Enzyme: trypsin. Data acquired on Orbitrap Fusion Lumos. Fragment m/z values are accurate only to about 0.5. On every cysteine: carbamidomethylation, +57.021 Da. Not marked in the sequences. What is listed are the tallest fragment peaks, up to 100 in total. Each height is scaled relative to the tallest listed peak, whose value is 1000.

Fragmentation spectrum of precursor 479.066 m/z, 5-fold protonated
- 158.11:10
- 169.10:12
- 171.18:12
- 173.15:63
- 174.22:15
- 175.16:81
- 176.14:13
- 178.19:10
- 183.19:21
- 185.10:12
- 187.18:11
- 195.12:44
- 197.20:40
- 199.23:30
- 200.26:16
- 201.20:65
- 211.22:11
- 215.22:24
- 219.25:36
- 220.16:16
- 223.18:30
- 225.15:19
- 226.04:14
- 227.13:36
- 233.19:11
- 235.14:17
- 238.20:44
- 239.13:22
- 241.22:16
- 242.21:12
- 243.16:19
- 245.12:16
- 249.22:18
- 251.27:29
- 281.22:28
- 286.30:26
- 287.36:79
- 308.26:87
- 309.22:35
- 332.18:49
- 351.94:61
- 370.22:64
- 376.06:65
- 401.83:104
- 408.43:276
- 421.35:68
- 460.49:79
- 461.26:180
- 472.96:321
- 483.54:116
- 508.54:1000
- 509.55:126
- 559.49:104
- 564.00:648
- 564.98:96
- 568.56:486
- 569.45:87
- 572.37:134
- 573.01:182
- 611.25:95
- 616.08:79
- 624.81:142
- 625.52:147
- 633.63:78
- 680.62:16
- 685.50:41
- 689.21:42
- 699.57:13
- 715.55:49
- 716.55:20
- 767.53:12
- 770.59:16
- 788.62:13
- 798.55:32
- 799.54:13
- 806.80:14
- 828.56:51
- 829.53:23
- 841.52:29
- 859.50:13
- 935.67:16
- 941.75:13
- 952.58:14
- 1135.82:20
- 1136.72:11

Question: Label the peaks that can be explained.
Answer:
175.16 → y1
286.30 → y2-H2O
308.26 → b3
351.94 → y5 2+
408.43 → y6 2+
421.35 → b4
472.96 → y7 2+
483.54 → b13 3+
508.54 → y8 2+
559.49 → b10-H2O 2+
564.00 → b15 3+
568.56 → b10 2+
572.37 → y9 2+ or y14 3+
624.81 → b11 2+
689.21 → b12 2+
798.55 → y6-NH3
799.54 → y6-NH3 isotope

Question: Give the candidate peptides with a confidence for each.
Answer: LGHLKKEEAEIQAELERLER, 0.99

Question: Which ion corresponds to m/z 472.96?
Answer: The ion y7 2+ gives the peak at m/z 472.96; it corresponds to the last 7 residues (ELERLER), charge 2+.

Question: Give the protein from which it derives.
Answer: Serine/threonine-protein kinase tousled-like 1 (TLK1, Q9UKI8), residues 407 to 426; the same sequence is also encoded elsewhere (other genes: 1).